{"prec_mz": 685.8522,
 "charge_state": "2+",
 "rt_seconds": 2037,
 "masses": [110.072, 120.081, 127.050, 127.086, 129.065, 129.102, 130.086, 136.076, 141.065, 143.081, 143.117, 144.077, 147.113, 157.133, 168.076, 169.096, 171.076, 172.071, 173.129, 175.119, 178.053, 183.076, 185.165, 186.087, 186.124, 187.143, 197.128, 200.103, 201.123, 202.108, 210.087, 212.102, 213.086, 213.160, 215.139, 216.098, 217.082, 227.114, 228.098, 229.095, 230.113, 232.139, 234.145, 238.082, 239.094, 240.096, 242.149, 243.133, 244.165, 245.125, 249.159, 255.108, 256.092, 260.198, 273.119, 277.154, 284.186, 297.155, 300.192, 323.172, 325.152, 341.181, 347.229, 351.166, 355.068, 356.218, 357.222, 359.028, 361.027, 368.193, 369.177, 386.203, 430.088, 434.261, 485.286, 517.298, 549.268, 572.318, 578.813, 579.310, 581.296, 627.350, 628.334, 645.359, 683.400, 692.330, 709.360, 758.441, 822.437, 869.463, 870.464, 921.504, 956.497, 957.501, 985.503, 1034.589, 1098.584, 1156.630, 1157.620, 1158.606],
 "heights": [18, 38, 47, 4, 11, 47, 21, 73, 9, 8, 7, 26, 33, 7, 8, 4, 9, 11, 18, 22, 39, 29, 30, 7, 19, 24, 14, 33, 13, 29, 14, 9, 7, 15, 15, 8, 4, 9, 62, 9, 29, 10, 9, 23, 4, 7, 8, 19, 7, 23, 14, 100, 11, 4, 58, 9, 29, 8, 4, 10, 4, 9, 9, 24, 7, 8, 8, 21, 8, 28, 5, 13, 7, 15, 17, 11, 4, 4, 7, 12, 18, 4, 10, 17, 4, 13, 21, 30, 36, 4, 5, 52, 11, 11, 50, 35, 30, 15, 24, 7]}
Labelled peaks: y1 +K (147.113), y2 +L (260.198), y3 +S (347.229), y4 +S (434.261), y5 +M(+15.99) (581.296), y6 +Q (709.360), y7 +L (822.437), y8 +Y (985.503), y9 +L (1098.584), b1 +(+57.02)-N (172.071), b2 +T (273.119), b3 +L (386.203), b4 +Y (549.268), y1-H2O (129.102), y1-NH3 (130.086), y5-CH4SO (517.298), y6-CH4SO (645.359), y6-NH3 (692.330), y7-CH4SO (758.441), y8-CH4SO (921.504), y9-CH4SO (1034.589), b2-H2O (255.108), b2-NH3 (256.092), b3-H2O (368.193), b3-NH3 (369.177), a1 (144.077), a2 (245.125), imm. Y (136.076)
Candidates, best first:
* (+57.02)-NTLYLQM(+15.99)SSLK | 85%
Theoretical neutral mass: 1369.6912 Da; Error: -1.0 ppm; Share of listed intensity explained: 44%; Bonds covered: 10 of 10; Observed mass: 1369.690 Da; Order taken from the database: none

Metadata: The sample derives from Homo sapiens. Affinity pull-down of Flag-tagged CaMKK2 from 293T cells under cystine starvation to identify CaMKK2-binding proteins. Flag-CaMKK2 immunoprecipitate is compared with an empty vector Flag control. enzyme=trypsin. Acquired on Q Exactive with HCD.